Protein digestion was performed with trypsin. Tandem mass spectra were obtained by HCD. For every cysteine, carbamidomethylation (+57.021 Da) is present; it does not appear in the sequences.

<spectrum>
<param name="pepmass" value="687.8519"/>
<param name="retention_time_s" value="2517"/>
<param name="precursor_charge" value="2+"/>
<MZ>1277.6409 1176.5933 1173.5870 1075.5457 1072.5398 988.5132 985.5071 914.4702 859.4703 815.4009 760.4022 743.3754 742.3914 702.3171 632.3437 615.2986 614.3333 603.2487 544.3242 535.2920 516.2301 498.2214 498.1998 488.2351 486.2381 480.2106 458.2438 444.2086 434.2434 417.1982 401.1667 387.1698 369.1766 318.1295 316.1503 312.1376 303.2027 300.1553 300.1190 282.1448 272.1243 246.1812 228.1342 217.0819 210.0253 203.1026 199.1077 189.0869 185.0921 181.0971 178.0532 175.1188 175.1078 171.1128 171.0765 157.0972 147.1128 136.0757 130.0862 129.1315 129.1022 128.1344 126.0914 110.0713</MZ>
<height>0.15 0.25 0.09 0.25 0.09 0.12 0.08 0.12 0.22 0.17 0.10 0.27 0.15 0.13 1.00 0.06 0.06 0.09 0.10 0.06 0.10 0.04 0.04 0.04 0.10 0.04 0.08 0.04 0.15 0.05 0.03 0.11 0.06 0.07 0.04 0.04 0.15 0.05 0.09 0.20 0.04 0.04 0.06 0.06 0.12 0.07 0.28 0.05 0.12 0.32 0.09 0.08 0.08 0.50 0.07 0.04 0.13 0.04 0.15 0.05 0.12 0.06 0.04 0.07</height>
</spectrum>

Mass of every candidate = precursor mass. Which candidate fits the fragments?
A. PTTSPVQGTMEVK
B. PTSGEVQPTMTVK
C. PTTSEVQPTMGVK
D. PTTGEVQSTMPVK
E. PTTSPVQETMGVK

The answer is C, PTTSEVQPTMGVK.

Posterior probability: 0.99
Peak annotations:
129.1022 y1-18
130.0862 y1-17
147.1128 y1
157.0972 GV internal
171.0765 TS-18 internal
171.1128 a2
175.1078 TT-28 internal
181.0971 b2-18
185.0921 TT-18 internal
189.0869 TS internal
199.1077 b2
203.1026 TT internal
217.0819 SE internal
228.1342 VQ internal
246.1812 y2
282.1448 b3-18
300.1190 TSE-18 internal
300.1553 b3
303.2027 y3
316.1503 SEV internal
318.1295 TSE internal
369.1766 b4-18
387.1698 PTMG internal
417.1982 TSEV internal
434.2434 y4
444.2086 SEVQ internal
486.2381 PTMGV internal
488.2351 a5
498.2214 b5-18
516.2301 b5
535.2920 y5
614.3333 y6-18
615.2986 b6
632.3437 y6
742.3914 y7-18
743.3754 y7-17
760.4022 y7
859.4703 y8
988.5132 y9
1075.5457 y10
1176.5933 y11
1277.6409 y12